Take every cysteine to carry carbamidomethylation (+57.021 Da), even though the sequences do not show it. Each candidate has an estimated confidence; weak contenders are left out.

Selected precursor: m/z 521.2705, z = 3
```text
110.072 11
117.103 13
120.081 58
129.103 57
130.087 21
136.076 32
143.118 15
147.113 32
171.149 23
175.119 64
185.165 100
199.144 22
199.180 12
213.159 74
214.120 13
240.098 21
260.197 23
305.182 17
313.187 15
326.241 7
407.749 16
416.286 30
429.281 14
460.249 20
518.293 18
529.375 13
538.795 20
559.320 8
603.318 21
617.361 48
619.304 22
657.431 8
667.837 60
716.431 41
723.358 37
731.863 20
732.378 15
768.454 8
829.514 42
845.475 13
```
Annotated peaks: 175.119 = y1, 460.249 = y4, 559.320 = y5, 407.749 = y7++, 538.795 = y9++, 603.318 = y10++, 667.837 = y11++, 731.863 = y12++, 723.358 = y12-NH3++, 120.081 = imm. F
Possible peptides:
- VQEEFDRVVGLDR	99%
Mods: none; Calculated monoisotopic mass: 1560.7896 Da; Precursor mass error: +0.0 ppm; Explained intensity: 29%; Organism: Arabidopsis thaliana; Measured neutral mass: 1560.790 Da

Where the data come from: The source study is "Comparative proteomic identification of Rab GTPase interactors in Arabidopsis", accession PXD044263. This sample is of Arabidopsis thaliana origin. Conditions of this sample: strain: Col-0; material: roots; treatment: naphthyl acetic acid; dose: 5 µM; time: 3 days after treatment (17 days growth); medium: 0.3x Murashige and Skoog, 1% sucrose, liquid; extract: anti-GFP co-immunoprecipitation of crosslinked microsomes. The proteins underwent trypsin digestion. Acquired on Q Exactive.